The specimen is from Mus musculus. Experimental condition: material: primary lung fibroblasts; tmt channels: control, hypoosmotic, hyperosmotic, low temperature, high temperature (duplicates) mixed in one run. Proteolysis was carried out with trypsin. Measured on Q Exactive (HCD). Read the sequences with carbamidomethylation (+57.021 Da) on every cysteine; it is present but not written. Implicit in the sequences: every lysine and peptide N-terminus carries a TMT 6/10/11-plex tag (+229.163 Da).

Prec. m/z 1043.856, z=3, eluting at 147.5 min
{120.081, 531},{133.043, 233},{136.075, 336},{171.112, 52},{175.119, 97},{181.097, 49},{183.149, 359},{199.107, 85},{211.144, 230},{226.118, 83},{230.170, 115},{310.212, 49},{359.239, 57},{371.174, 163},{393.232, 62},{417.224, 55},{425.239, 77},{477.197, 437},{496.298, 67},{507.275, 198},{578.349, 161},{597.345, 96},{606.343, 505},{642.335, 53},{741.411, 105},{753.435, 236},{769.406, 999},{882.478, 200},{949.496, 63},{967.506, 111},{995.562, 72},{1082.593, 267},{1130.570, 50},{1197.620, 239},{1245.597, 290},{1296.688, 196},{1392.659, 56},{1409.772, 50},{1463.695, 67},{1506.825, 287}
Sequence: YNVYPTYDFACPIVDSIEGVTHALR (confident, 99%)
Modified residues: only the fixed ones | Molecular formula: C140[13C]4H214N33[15N]O42S | Calculated monoisotopic mass: 3128.5480 Da | Intensity explained: 97% | Cleavages seen: 21 of 24 | Protein: Bifunctional glutamate/proline--tRNA ligase (Eprs1, Q8CGC7) | Position in protein: 371-395
Peak assignments:
{120.081, 531} F immonium,{133.043, 233} C(cam) immonium,{136.075, 336} Y immonium,{171.112, 52} internal PT-CO,{175.119, 97} y1,{181.097, 49} internal PT-H2O,{183.149, 359} internal PI-CO,{199.107, 85} internal PT,{211.144, 230} internal PI,{226.118, 83} ?,{230.170, 115} whole tag,{310.212, 49} internal PIV,{359.239, 57} y3,{371.174, 163} internal CPI,{393.232, 62} b1,{417.224, 55} ?,{425.239, 77} internal PIVD,{477.197, 437} internal PTYD,{496.298, 67} y4,{507.275, 198} b2,{578.349, 161} a3,{597.345, 96} y5,{606.343, 505} b3,{642.335, 53} ?,{741.411, 105} a4,{753.435, 236} y7,{769.406, 999} b4,{882.478, 200} y8,{949.496, 63} b6-H2O,{967.506, 111} b6,{995.562, 72} y9,{1082.593, 267} y10,{1130.570, 50} b7,{1197.620, 239} y11,{1245.597, 290} b8,{1296.688, 196} y12,{1392.659, 56} b9,{1409.772, 50} y13,{1463.695, 67} b10,{1506.825, 287} y14